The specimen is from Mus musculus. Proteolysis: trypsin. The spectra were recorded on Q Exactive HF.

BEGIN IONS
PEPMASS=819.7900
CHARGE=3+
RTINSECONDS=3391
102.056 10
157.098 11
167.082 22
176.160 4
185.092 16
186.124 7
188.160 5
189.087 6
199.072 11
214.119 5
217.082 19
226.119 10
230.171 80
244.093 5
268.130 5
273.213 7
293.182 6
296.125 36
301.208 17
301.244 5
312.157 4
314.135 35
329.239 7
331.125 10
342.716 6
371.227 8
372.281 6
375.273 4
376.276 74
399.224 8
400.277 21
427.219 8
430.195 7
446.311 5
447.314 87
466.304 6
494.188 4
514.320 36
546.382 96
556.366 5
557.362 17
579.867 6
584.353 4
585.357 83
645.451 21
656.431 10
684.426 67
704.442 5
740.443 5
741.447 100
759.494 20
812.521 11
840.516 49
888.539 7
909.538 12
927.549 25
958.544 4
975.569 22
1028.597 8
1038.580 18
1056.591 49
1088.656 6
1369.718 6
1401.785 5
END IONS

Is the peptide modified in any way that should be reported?
Yes. Reportable: a TMT 6/10/11-plex tag on the N-terminus and a TMT 6/10/11-plex tag on K20.

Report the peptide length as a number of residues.
Length: 20 residues.

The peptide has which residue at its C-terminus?
Lysine, K.

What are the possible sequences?
[TMT6plex]-AVNAVGVSEPSEISENVVAK[TMT6plex] [probable, 90%]

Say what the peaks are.
376.276  y1
447.314  y2
546.382  y3
645.451  y4
759.494  y5
888.539  y6
975.569  y7
1088.656  y8
1401.785  y11
301.208  b1
400.277  b2
514.320  b3
585.357  b4
684.426  b5
741.447  b6
840.516  b7
927.549  b8
1056.591  b9
1369.718  b12
958.544  y7-NH3
909.538  b8-H2O
1038.580  b9-H2O
273.213  a1
372.281  a2
557.362  a4
656.431  a5
812.521  a7
1028.597  a9
157.098  internal-VG
167.082  internal-PS-H2O
185.092  internal-PS
186.124  internal-VN-CO
189.087  internal-SE-CO
199.072  internal-SE-H2O
214.119  internal-VN
217.082  internal-SE
244.093  internal-EN
296.125  internal-SEP-H2O
314.135  internal-SEP
331.125  internal-SEN
427.219  internal-PSEI
430.195  internal-SENV
102.056  imm(E)
230.171  intact tag

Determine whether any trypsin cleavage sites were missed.
Zero missed sites.